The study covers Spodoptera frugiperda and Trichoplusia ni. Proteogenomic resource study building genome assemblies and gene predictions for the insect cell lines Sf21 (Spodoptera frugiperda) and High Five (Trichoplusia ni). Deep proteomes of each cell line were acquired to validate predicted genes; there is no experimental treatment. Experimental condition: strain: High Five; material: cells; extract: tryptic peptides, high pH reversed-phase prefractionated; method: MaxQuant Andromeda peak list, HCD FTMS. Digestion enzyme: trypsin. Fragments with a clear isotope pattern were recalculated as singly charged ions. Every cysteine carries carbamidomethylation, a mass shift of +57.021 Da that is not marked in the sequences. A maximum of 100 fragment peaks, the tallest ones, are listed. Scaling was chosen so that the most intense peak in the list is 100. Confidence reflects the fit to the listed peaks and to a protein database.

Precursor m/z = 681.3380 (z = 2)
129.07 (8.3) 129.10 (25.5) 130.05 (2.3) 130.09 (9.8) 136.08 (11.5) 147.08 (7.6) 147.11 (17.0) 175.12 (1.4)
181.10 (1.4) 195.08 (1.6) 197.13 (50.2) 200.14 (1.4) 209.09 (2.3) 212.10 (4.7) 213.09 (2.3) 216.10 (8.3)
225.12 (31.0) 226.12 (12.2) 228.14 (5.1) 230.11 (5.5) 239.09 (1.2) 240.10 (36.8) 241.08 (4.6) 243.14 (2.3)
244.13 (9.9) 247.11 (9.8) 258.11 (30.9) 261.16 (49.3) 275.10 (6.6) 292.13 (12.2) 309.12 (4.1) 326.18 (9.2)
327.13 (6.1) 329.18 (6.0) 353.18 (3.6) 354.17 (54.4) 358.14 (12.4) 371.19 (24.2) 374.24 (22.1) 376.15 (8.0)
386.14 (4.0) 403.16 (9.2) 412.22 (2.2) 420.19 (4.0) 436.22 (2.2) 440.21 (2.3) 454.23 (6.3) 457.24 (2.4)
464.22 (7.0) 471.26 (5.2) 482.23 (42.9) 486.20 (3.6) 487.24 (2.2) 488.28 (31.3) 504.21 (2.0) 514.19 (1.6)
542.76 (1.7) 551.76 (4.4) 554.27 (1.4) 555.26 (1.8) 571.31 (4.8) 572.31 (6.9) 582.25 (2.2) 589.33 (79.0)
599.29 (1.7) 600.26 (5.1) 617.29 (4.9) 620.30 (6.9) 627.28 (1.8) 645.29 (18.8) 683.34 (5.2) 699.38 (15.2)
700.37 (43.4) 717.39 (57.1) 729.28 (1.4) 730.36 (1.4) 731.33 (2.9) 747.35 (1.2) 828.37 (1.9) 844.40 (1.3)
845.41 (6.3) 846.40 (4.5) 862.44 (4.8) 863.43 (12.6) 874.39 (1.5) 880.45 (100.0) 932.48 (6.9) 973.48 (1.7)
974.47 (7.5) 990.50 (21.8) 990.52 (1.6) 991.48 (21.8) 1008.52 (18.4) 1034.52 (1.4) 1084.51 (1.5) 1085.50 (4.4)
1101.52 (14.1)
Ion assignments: 880.45 -> y7+, 589.33 -> y5+, 717.39 -> y6+, 354.17 -> b3+, 197.13 -> a2+, 261.16 -> y2+, 700.37 -> y6-NH3+, 482.23 -> b4+, 240.10 -> int EQ-H2O, 488.28 -> y4+, 225.12 -> b2+, 258.11 -> int EQ, 129.10 -> y1-H2O+, 371.19 -> int LEQ, 374.24 -> y3+, 991.48 -> y8-NH3+, 990.50 -> y8-H2O+, 645.29 -> b5+, 1008.52 -> y8+, 147.11 -> y1+, 699.38 -> y6-H2O+, 1101.52 -> b9+, 863.43 -> y7-NH3+, 292.13 -> int QY, 136.08 -> immonium Y, 244.13 -> y2-NH3+, 130.09 -> y1-NH3+, 216.10 -> int TN, 464.22 -> b4-H2O+, 572.31 -> y5-NH3+, 454.23 -> a4+, 329.18 -> int TNL, 230.11 -> int QT, 471.26 -> y4-NH3+, 228.14 -> int NL, 862.44 -> y7-H2O+, 212.10 -> int QT-H2O, 846.40 -> a7+, 420.19 -> int QYQ, 353.18 -> int LEQ-H2O, 457.24 -> int QTNL, 243.14 -> y2-H2O+, 627.28 -> b5-H2O+, 874.39 -> b7+, 200.14 -> int NL-CO
Best hit: (-17.03)-QLEQYQTNLNK
Estimated confidence: confident, 99%
Modified residues: cyclisation to pyroglutamate on the N-terminus
Formula: C59H92N16O21
Share of listed intensity explained: 82%
Bonds covered: 9 of 10
Measured neutral mass: 1360.661 Da